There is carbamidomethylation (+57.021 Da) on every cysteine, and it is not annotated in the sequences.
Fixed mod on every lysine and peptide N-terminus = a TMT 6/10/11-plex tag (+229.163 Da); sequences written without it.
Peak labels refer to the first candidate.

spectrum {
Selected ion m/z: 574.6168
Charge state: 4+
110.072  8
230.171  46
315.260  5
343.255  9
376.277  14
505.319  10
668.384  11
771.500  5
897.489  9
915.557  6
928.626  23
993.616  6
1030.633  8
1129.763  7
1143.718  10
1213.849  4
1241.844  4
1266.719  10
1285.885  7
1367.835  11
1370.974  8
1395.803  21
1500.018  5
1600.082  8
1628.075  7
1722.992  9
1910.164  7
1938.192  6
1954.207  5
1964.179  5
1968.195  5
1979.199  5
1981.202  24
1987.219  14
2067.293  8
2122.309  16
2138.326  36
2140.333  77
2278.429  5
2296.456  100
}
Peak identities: y1 = 376.277, y2 = 505.319, y3 = 668.384, y5 = 897.489, y7 = 1367.835, b1 = 343.255, b4 = 928.626, b5 = 1285.885, b7 = 1500.018, b8 = 1628.075, a1 = 315.260, a8 = 1600.082, tag ion = 230.171
Best candidate: LLKDKITQYEK (high)
Elemental formula: C95[13C]16H187N19[15N]4O27
Error: -0.2 ppm
Backbone bonds with an ion: 8 of 10
From protein: Eukaryotic translation initiation factor 3 subunit J (EIF3J, O75822)
Location: 162-172
Species: Homo sapiens
Precursor neutral mass: 2294.438 Da

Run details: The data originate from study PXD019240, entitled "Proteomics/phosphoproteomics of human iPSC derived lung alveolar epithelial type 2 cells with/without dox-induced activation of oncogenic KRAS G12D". Origin (species): Homo sapiens. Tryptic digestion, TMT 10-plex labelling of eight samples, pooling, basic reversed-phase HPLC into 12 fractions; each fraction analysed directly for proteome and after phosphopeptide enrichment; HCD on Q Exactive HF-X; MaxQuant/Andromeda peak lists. Sample conditions: strain: iPSC line with NKX2-1 GFP and SFTPC tdTomato reporters; material: iPSC-derived alveolar epithelial type 2 cells; genotype: doxycycline-inducible KRAS G12D in AAVS1; extract: whole proteome; tmt mix: doxycycline vs vehicle. The digestion used trypsin. Instrument for these spectra: Q Exactive HF-X. Fragment peaks have been charge-reduced to 1+ wherever their charge could be determined.